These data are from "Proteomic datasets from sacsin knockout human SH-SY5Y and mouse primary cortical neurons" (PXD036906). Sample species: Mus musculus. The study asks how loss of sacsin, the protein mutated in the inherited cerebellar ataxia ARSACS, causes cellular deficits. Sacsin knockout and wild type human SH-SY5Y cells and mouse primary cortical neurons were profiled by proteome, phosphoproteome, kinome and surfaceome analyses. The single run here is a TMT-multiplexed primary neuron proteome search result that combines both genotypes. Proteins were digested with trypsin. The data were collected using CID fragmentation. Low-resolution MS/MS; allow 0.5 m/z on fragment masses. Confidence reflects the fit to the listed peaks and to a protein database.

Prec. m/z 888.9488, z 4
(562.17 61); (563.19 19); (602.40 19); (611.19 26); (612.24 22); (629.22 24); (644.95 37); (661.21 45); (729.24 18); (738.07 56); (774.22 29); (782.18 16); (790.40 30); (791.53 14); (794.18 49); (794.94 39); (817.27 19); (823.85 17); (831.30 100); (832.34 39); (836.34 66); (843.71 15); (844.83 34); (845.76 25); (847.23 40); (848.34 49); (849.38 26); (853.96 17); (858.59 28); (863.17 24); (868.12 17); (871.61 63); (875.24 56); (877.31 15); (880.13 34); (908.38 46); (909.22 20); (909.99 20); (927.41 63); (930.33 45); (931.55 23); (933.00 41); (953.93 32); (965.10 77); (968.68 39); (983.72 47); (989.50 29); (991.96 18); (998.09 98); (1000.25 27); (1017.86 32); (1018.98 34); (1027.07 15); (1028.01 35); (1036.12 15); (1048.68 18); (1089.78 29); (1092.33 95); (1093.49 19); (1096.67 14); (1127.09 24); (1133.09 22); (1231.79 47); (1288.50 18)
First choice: [+229.1629]-STLATSSSQPVWLTAM[+15.9949]DC[+57.0215]PTSGVVGLVNC[+57.0215]LR (prob. 90%)
Modifications: a TMT 6/10/11-plex tag on the N-terminus, oxidation on M16, carbamidomethylation on C18 and carbamidomethylation on C29
Chemical formula: C148[13C]4H251N40[15N]O50S3
Explained intensity: 26%
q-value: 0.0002
Residues whose order the peaks leave open: S1-S6, S8-V11, W12-L13, A15-M16, D17-V23, N28-R31
Explained peaks: 562.17 y4, 563.19 y4+i, 661.21 y5, 774.22 y6, 790.40 b6, 791.53 b6+i, 823.85 y15(2+), 831.30 y7, 832.34 y7+i, 877.31 b7, 930.33 y8, 933.00 y17(2+), 953.93 b16(2+), 983.72 y18(2+), 1133.09 y20(2+), 1288.50 b11